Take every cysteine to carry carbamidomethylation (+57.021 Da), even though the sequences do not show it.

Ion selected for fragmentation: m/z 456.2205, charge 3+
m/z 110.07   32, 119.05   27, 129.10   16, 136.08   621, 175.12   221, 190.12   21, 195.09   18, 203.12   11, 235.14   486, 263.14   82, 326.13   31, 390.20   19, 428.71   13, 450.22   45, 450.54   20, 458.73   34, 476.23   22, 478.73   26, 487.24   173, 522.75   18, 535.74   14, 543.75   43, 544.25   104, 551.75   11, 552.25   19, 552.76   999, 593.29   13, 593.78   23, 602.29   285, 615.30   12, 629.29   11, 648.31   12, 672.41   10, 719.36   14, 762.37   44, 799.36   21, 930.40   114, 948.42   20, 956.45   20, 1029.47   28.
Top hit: YVMGHFRWDR, near certain
Elemental formula: C63H87N19O14S
Bond coverage: 7 of 9
Source protein: Pro-opiomelanocortin (POMC, P01189)
Position in protein: 77-86
Species: Homo sapiens
Measured neutral mass: 1365.640 Da
Assignments:
552.76 → y8++
136.08 → immonium Y
235.14 → a2+
602.29 → y9++
175.12 → y1+
487.24 → y7++
544.25 → y8-NH3++
263.14 → b2+
450.22 → precursor-H2O+++
762.37 → y5-NH3+
543.75 → y8-H2O++
458.73 → y6++
110.07 → immonium H
326.13 → MGH internal
478.73 → y7-NH3++
593.78 → y9-NH3++
476.23 → y3+
450.54 → precursor-NH3+++
956.45 → y7-NH3+
390.20 → y5++
195.09 → GH internal
593.29 → y9-H2O++
615.30 → y4-NH3+

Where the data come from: Organism(s): Homo sapiens. Digestion enzyme: trypsin. Fragmentation was carried out by HCD.